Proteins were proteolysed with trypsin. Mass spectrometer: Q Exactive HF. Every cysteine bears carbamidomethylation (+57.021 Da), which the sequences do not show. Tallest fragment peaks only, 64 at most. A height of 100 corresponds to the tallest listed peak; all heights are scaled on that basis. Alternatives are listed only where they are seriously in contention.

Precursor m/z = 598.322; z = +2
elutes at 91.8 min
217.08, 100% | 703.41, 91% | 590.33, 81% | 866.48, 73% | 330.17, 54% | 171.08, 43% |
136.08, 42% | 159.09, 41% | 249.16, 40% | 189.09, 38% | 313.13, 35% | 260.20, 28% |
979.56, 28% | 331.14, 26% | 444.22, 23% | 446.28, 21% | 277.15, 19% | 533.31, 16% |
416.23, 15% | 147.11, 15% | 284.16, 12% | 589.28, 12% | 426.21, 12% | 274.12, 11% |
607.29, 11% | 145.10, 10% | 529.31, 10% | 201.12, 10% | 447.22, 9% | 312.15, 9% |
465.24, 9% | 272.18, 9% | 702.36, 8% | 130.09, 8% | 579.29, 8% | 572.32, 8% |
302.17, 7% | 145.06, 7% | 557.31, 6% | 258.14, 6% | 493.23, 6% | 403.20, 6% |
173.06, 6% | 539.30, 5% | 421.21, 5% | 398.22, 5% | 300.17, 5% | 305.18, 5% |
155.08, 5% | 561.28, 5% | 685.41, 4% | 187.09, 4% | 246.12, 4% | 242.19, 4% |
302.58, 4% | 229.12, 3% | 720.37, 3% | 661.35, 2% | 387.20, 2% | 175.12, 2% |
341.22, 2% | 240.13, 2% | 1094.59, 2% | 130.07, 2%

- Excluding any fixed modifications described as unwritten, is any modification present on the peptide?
  No modifications to list.

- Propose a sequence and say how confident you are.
  TDLYIGSWLK (confidence 0.99)

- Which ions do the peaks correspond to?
  y1 147.11
y2 260.20
y3 446.28
y4 533.31
y5 590.33
y6 703.41
y7 866.48
y8 979.56
y9 1094.59
b2 217.08
b3 330.17
b4 493.23
y1-NH3 130.09
y2-H2O 242.19
y5-H2O 572.32
y6-H2O 685.41
b3-H2O 312.15
a2 189.09
a3 302.17
a4 465.24
internal GS 145.06
internal DL-CO 201.12
internal DL 229.12
internal IGS-H2O 240.13
internal SW-CO 246.12
internal LY-CO 249.16
internal IGS 258.14
internal WL-CO 272.18
internal SW 274.12
internal LY 277.15
internal WL 300.17
internal GSW-H2O 313.13
internal GSW 331.14
internal SWL 387.20
internal YIGS 421.21
internal IGSW 444.22
imm Y 136.08
imm W 159.09

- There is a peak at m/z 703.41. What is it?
  The peak at m/z 703.41 comes from y6, that is, the last 6 residues (IGSWLK), charge 1+.

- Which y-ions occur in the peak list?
  y1, y2, y3, y4, y5, y6, y7, y8 and y9.

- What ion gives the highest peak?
  m/z 217.08: b2, the first 2 residues (TD), charge 1+.

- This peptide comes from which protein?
  Protein ta (KK1_023418, A0A151T1Q3), residues 129 to 138.